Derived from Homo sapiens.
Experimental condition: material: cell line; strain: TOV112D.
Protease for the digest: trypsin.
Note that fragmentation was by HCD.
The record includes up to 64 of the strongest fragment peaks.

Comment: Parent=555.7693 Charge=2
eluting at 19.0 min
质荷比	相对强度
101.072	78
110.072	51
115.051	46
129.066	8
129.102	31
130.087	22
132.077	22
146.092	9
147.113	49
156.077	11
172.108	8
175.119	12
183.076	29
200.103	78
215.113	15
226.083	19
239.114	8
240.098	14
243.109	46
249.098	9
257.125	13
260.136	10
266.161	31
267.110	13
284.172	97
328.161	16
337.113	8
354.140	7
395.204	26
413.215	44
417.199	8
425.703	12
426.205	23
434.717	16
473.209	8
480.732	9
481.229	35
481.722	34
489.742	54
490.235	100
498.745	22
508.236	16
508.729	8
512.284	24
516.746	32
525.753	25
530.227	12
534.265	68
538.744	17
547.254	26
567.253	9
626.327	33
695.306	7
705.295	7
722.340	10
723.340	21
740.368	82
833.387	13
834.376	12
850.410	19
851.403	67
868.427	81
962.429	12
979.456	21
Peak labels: 147.113: y1, 284.172: y2, 413.215: y3, 512.284: y4, 626.327: y5, 740.368: y6, 868.427: y7, 434.717: y7^2+, 498.745: y8^2+, 115.051: b1, 243.109: b2, 129.102: y1-H2O, 130.087: y1-NH3, 266.161: y2-H2O, 395.204: y3-H2O, 723.340: y6-NH3, 850.410: y7-H2O, 851.403: y7-NH3, 426.205: y7-NH3^2+, 979.456: y8-NH3, 489.742: y8-H2O^2+, 490.235: y8-NH3^2+, 226.083: b2-NH3, 354.140: b3-NH3, 215.113: a2, 547.254: parent-NH3^2+, 239.114: EH-CO internal, 249.098: EH-H2O internal, 257.125: QQ internal, 267.110: EH internal, 328.161: NNV internal, 101.072: imm(Q), 110.072: imm(H)
Likeliest peptide: (carb)-AQQNNVEHK (near certain, 99%)
Molecular formula: C44H71N17O17 | Precursor mass error: +2.4 ppm | Explained intensity: 68% | Protein: Small ribosomal subunit protein eS7 (RPS7, P62081) | Position in protein: 161-169 | Protein's organism: Homo sapiens | Residues whose order the peaks leave open: none